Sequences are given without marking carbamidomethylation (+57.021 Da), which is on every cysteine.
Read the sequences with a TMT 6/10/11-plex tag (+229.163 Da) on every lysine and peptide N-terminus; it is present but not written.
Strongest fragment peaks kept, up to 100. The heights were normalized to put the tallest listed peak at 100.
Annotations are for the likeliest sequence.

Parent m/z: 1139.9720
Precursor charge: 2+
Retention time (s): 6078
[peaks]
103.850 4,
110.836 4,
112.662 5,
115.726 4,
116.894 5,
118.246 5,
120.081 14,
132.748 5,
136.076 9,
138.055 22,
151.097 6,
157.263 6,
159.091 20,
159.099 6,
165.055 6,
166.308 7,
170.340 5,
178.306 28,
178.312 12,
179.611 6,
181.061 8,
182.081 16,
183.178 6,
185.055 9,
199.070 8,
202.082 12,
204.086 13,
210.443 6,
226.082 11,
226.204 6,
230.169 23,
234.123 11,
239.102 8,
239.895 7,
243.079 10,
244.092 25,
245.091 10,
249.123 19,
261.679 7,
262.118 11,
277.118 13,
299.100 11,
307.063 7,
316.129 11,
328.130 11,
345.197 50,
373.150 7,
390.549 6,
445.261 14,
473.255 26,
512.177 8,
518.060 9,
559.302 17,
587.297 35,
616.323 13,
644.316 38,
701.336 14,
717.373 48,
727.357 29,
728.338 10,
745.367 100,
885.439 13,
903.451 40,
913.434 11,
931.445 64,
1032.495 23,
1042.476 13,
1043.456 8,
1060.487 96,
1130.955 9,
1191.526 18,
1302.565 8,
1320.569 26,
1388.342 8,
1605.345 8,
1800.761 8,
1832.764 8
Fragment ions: 182.081 y1+ +Y | 239.102 y2+ +G | 345.197 b1+ +D | 473.255 b2+ +Q | 587.297 b3+ +N | 644.316 b4+ +G | 745.367 b5+ +T | 931.445 b6+ +W | 1060.487 b7+ +E | 1191.526 b8+ +M | 1320.569 b9+ +E | 727.357 b5-H2O+ | 728.338 b5-NH3+ | 913.434 b6-H2O+ | 1042.476 b7-H2O+ | 1043.456 b7-NH3+ | 1302.565 b9-H2O+ | 445.261 a2+ | 559.302 a3+ | 616.323 a4+ | 717.373 a5+ | 903.451 a6+ | 1032.495 a7+ | 1130.955 p-H2O++ | 202.082 internal SN | 226.082 internal NE-H2O | 234.123 internal NF-CO | 244.092 internal NE | 249.123 internal FE-CO | 262.118 internal NF | 277.118 internal FE | 316.129 internal WE | 120.081 imm. F | 136.076 imm. Y | 159.091 imm. W | 230.169 whole tag
Shortlist:
1. DQNGTWEMESNENFEGY (99%)
Chemical formula: C94[13C]4H136N23[15N]O37S | Monoisotopic mass: 2277.9323 Da | Precursor error: -1.3 ppm | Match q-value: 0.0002 | Source protein: Retinol-binding protein 2 (Rbp2, Q08652) | Position in protein: 4-20 | Protein's organism: Mus musculus | Specificity: one end was not made by the enzyme

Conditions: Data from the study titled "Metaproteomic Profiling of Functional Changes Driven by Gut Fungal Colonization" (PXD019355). Source species: Mus musculus. Conditions of this sample: material: jejunal tissue. Protein digestion was performed with trypsin. The spectra come from Orbitrap Fusion Lumos, and fragmentation was by HCD.